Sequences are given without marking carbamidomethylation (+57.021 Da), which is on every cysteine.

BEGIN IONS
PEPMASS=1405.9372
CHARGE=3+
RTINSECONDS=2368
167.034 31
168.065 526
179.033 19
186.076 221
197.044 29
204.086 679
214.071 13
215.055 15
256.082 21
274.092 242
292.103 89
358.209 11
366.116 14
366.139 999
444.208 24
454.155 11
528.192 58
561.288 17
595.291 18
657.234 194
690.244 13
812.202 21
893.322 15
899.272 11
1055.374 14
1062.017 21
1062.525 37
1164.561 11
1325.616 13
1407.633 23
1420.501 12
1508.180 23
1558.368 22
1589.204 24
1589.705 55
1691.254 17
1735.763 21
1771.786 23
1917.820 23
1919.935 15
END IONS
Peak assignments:
mz,ion
168.065,HexNAc-2H2O oxonium
186.076,HexNAc-H2O oxonium
204.086,HexNAc oxonium
358.209,y(3)
366.139,HexHexNAc oxonium
444.208,b(4)
528.192,Hex2HexNAc oxonium
1062.017,Y1^2
1062.525,Y1^2 iso1
1164.561,y(9)
1325.616,Y4^2
1919.935,Y0
Leading candidate: SVQEIQATFFYFTPNK plus an N-glycan near 2296 Da; its composition is open [90%]

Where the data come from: Experimental condition: material: plasma. The protease here was trypsin. Fragmentation: HCD.